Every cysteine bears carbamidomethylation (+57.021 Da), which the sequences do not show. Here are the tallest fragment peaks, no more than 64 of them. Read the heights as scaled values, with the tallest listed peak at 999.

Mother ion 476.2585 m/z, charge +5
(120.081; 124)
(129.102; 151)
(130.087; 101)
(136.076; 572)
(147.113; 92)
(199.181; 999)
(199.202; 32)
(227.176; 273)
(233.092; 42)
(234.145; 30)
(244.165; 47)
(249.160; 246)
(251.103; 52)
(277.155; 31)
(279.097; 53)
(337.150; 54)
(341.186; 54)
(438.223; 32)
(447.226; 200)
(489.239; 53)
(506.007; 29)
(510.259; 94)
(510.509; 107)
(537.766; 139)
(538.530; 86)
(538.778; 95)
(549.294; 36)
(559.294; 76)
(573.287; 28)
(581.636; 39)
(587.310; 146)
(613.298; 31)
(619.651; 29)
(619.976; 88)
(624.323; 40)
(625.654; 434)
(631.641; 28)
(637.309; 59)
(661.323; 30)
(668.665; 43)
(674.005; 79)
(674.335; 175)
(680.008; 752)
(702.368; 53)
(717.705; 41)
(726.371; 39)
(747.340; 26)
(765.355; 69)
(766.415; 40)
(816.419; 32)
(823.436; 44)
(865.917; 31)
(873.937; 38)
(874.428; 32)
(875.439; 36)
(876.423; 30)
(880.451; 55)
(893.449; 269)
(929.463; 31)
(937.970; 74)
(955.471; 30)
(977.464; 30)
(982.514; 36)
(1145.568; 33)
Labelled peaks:
- a2, 199.18
- y18 3+, 680.01
- immonium Y, 136.08
- y17 3+, 625.65
- b2, 227.18
- y8, 893.45
- internal IY-CO, 249.16
- y8 2+, 447.23
- y1-H2O, 129.10
- y16 3+, 587.31
- immonium F, 120.08
- y1-NH3, 130.09
- y1, 147.11
- y17 2+, 937.97
- y16 2+, 880.45
- y6 2+, 341.19
- y13 2+, 702.37
- internal YD, 279.10
- internal YD-CO, 251.10
- y15 2+, 823.44
- y19 3+, 717.71
- y12 2+, 624.32
- y14 2+, 766.42
- y15 3+, 549.29
- y8-H2O, 875.44
- y8-H2O 2+, 438.22
- y17-NH3 2+, 929.46
- internal IY, 277.16
- y8-NH3, 876.42
- y2, 234.15
Peptide: LLIYDNNKRPSGIPDRFSGSK (confident)
PTMs: none | Formula: C105H169N31O32 | Monoisotopic mass: 2376.2550 Da | Share of listed intensity explained: 73% | Bond coverage: 12 of 20 | Measured neutral mass: 2376.256 Da | Order taken from the database: P10-I13, P14-D15, R16-G19

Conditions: Taxonomy: Homo sapiens. Sample conditions: material: serum; clinical group: HLA-conferred type 1 diabetes risk; time: time of delivery. enzyme=trypsin. Instrument: Q Exactive HF (fragmentation by HCD).